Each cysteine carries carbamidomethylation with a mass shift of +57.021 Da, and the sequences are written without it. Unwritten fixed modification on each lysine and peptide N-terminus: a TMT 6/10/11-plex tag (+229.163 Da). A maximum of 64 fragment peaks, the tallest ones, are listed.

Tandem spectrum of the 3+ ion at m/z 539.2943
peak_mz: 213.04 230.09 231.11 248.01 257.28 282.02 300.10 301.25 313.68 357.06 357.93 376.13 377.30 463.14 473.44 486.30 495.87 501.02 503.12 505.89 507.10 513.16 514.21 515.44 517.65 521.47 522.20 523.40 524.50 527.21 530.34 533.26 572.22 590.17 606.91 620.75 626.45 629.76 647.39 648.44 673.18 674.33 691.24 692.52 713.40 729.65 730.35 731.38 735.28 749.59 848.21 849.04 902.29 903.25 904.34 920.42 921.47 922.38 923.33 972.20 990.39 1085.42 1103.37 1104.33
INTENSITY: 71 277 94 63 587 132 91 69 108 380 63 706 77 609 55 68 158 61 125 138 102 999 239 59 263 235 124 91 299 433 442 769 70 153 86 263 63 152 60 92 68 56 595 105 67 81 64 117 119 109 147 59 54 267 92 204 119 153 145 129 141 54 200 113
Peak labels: y2(2+) at 257.28, y3(2+) at 313.68, y4(2+) at 357.06, y1 at 376.13, y1 iso1 at 377.30, y6(2+) at 463.14, b8(2+) at 495.87, b3 at 503.12, y2 at 513.16, y2 iso1 at 514.21, prec-H2O(3+) at 533.26, b4-H2O at 572.22, b4 at 590.17, b10(2+) at 620.75, y3 at 626.45, b5-H2O at 673.18, b5 at 691.24, y4 at 713.40, b7 at 903.25, b7 iso1 at 904.34, b8 at 990.39, b9-H2O at 1085.42, b9 at 1103.37, b9 iso1 at 1104.33
Plausible peptides:
1) GSESTPDSLHK (prob. 0.99)
Mods: only the fixed ones | Precursor mass error: -0.5 ppm | Backbone bonds with an ion: 7 of 10 | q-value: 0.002 | Protein match: Liprin-alpha-3 (Ppfia3, P60469) | Protein positions: 746-756 | Neutral mass: 1614.861 Da | Order not shown by the fragments: G1-E3, P6-D7

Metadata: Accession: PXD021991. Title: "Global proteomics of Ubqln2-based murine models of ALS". The study covers Homo sapiens and Mus musculus. Sample details: material: hippocampus; tmt channels: Ubqln2 knockout and wild type littermates mixed; method: TMT10-plex SPS-MS3, Orbitrap Fusion; fraction: 10. The sample was digested using trypsin. Fragmentation used: CID. Low-resolution MS/MS; allow 0.5 m/z on fragment masses.